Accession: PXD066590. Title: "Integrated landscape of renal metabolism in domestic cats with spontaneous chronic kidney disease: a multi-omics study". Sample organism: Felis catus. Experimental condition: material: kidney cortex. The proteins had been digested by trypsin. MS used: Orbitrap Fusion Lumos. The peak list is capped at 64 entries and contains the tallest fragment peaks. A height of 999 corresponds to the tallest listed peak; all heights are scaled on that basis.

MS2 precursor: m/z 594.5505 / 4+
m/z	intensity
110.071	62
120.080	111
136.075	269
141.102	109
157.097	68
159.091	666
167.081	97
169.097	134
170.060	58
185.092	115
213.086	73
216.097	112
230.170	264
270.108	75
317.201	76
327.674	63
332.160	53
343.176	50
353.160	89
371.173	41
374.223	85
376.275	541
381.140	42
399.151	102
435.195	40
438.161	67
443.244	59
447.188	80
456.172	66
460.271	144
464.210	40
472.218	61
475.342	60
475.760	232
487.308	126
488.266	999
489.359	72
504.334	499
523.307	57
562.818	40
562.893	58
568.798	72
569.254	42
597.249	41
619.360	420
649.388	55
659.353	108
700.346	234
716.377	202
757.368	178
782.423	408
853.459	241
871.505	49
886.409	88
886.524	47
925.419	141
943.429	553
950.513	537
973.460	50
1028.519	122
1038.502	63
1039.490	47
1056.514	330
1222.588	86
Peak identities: Imm-Y = 136.075, int(PA-CO) = 141.102, int(PS-CO) = 157.097, Imm-W = 159.091, int(PS-H2O) = 167.081, int(PA) = 169.097, int(PS) = 185.092, intact tag = 230.170, b1 = 317.201, int(PAY) = 332.160, int(PSW-H2O) = 353.160, int(PSW) = 371.173, b2 = 374.223, y1 = 376.275, int(PAYD) = 447.188, a3 = 460.271, y6++ = 475.760, y2-NH3 = 487.308, b3 = 488.266, y2 = 504.334, y7++ = 568.798, y3 = 619.360, y4 = 782.423, y5 = 853.459, b8-NH3 = 925.419, y6 = 950.513, b9-NH3 = 1038.502, b11-NH3 = 1222.588
Candidate peptides:
1. [TMT6plex]-SGNPNGEGLPSWPAYDQK[TMT6plex]	90%
Modified residues: a TMT 6/10/11-plex tag on the N-terminus and a TMT 6/10/11-plex tag on K18
Molecular formula: C100[13C]8H161N25[15N]2O33
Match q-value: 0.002
Neutral mass: 2374.173 Da
Order not fixed by the main ion series: P4-S11